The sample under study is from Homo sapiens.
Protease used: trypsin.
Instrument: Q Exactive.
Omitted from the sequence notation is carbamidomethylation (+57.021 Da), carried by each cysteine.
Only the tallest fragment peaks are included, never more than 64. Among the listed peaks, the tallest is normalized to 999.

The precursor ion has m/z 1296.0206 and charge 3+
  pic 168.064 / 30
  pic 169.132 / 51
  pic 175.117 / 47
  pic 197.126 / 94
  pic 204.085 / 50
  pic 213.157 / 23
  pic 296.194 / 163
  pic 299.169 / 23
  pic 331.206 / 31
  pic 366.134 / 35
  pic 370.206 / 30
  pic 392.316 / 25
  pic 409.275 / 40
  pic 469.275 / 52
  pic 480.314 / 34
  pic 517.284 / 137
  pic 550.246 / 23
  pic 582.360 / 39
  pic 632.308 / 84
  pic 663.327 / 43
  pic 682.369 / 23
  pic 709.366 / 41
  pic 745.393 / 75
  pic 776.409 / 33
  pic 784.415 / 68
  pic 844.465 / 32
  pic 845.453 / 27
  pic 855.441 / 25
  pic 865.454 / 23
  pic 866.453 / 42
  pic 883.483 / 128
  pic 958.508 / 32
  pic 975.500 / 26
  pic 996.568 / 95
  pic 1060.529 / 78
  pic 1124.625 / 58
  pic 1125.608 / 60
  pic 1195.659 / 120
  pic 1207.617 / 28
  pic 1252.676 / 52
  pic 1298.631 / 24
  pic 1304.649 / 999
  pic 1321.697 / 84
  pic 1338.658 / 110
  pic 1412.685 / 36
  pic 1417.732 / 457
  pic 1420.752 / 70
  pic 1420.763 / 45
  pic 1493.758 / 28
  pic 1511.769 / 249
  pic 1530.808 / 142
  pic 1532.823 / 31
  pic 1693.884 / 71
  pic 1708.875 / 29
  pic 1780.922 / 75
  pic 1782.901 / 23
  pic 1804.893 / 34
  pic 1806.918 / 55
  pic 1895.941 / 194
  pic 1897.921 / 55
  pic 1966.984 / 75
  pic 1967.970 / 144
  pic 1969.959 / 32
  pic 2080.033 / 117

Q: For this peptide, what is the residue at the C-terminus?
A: R, arginine.

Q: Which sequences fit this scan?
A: LGQAVLSDVLQAGCVPVVIADSYILPFSEVLDWK[+27.9949]R
ID confidence: very likely, 90%

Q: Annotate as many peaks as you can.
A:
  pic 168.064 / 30 unassigned
  pic 169.132 / 51 internal VP-CO
  pic 175.117 / 47 y1
  pic 197.126 / 94 internal VP
  pic 204.085 / 50 unassigned
  pic 213.157 / 23 internal VL
  pic 296.194 / 163 internal VPV
  pic 299.169 / 23 b3
  pic 331.206 / 31 y2
  pic 366.134 / 35 unassigned
  pic 370.206 / 30 b4
  pic 392.316 / 25 unassigned
  pic 409.275 / 40 internal PVVI
  pic 469.275 / 52 b5
  pic 480.314 / 34 internal PVVIA
  pic 517.284 / 137 y3
  pic 550.246 / 23 unassigned
  pic 582.360 / 39 b6
  pic 632.308 / 84 y4
  pic 663.327 / 43 unassigned
  pic 682.369 / 23 unassigned
  pic 709.366 / 41 y11^2
  pic 745.393 / 75 y5
  pic 776.409 / 33 unassigned
  pic 784.415 / 68 b8
  pic 844.465 / 32 y6
  pic 845.453 / 27 unassigned
  pic 855.441 / 25 unassigned
  pic 865.454 / 23 unassigned
  pic 866.453 / 42 b9-NH3
  pic 883.483 / 128 b9
  pic 958.508 / 32 unassigned
  pic 975.500 / 26 unassigned
  pic 996.568 / 95 b10
  pic 1060.529 / 78 y8
  pic 1124.625 / 58 b11
  pic 1125.608 / 60 unassigned
  pic 1195.659 / 120 b12
  pic 1207.617 / 28 y9
  pic 1252.676 / 52 b13
  pic 1298.631 / 24 unassigned
  pic 1304.649 / 999 y10
  pic 1321.697 / 84 unassigned
  pic 1338.658 / 110 unassigned
  pic 1412.685 / 36 b14
  pic 1417.732 / 457 y11
  pic 1420.752 / 70 unassigned
  pic 1420.763 / 45 unassigned
  pic 1493.758 / 28 b15-H2O
  pic 1511.769 / 249 b15
  pic 1530.808 / 142 y12
  pic 1532.823 / 31 unassigned
  pic 1693.884 / 71 y13
  pic 1708.875 / 29 unassigned
  pic 1780.922 / 75 y14
  pic 1782.901 / 23 unassigned
  pic 1804.893 / 34 unassigned
  pic 1806.918 / 55 unassigned
  pic 1895.941 / 194 y15
  pic 1897.921 / 55 unassigned
  pic 1966.984 / 75 y16
  pic 1967.970 / 144 unassigned
  pic 1969.959 / 32 unassigned
  pic 2080.033 / 117 y17

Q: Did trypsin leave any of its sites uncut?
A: None.